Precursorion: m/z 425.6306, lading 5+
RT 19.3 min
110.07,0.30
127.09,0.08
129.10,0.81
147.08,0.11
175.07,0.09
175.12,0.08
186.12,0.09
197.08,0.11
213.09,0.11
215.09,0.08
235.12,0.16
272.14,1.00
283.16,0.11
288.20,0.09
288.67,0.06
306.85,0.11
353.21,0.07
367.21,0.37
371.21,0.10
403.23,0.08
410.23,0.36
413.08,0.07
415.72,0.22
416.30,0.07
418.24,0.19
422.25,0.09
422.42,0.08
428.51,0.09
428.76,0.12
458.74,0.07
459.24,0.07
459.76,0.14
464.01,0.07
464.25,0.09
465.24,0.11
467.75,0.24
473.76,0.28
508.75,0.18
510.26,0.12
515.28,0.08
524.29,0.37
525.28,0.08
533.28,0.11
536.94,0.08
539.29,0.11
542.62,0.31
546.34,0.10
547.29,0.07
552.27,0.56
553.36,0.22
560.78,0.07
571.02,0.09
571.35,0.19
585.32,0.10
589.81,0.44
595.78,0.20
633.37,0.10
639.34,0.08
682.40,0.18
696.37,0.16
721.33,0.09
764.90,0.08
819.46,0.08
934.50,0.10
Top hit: RDVKPHNVMIDHEHRKL
ID confidence: 99%
Other contenders: none
PTMs: none
Elemental formula: C91H150N32O25S
Mass error: -0.2 ppm
Explained intensity: 54%
Backbone bonds with an ion: 13 of 16
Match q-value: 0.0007
Measured neutral mass: 2123.117 Da
Order taken from the database: R1-D2, R15-L17
Fragment matches: 416.30 is y(3); 553.36 is y(4); 682.40 is y(5); 819.46 is y(6); 410.23 is y(6)++; 934.50 is y(7); 467.75 is y(7)++; 524.29 is y(8)++; 589.81 is y(9)++; 639.34 is y(10)++; 696.37 is y(11)++; 764.90 is y(12)++; 510.26 is y(12)+++; 542.62 is y(13)+++; 585.32 is y(14)+++; 272.14 is b(2); 371.21 is b(3); 367.21 is b(6)++; 283.16 is b(7)+++; 473.76 is b(8)++; 539.29 is b(9)++; 458.74 is y(7)-H2O++; 459.24 is y(7)-NH3++; 515.28 is y(8)-H2O++; 415.72 is b(7)-NH3++; 235.12 is internal-PH; 110.07 is Imm-H

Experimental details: Species listed for the study: Escherichia coli and Homo sapiens. Sample details: strain: A549; material: cells. Protease: none. Instrument: Orbitrap Exploris 480 (fragmentation by HCD).